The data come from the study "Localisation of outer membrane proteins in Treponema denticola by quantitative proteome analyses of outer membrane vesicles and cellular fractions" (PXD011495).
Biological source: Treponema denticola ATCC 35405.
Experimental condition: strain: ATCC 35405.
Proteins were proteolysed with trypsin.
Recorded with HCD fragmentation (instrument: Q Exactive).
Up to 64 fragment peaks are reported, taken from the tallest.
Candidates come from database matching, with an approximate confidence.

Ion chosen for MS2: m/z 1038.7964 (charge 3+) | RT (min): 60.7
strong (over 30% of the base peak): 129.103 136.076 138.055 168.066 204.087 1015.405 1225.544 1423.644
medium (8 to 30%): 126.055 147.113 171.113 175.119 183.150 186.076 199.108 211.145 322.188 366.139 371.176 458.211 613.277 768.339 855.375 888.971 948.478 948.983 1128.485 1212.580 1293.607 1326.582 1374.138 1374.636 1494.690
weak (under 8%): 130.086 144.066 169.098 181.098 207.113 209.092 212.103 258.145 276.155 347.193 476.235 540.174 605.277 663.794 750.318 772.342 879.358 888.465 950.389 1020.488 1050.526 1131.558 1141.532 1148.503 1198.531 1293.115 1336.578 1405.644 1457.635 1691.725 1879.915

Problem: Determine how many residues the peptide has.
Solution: 29 residues in total.

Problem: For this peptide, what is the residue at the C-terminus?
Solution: K, that is, lysine.

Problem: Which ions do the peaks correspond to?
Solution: 147.113 y1 +K; 276.155 y2 +E; 347.193 y3 +A; 476.235 y4 +E; 605.277 y5 +E; 768.339 y6 +Y; 855.375 y7 +S; 1015.405 y8 +C(cam); 1128.485 y9 +I; 1225.544 y10 +P; 613.277 y10++; 1326.582 y11 +T; 663.794 y11++; 1423.644 y12 +P; 1494.690 y13 +A; 772.342 b7; 1198.531 b12; 1457.635 b15 +MGA; 1691.725 b17 +YA; 129.103 y1-H2O; 130.086 y1-NH3; 258.145 y2-H2O; 1405.644 y12-H2O; 371.176 internal-PIC(cam); 540.174 internal-C(cam)SYE; 750.318 internal-PIC(cam)SYE; 136.076 imm(Y)

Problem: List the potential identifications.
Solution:
  LKDNDEGPNTGGMGAYAPTPIC(cam)SYEEAEK: 99%

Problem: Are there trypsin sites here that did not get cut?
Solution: It contains 1, located after K2.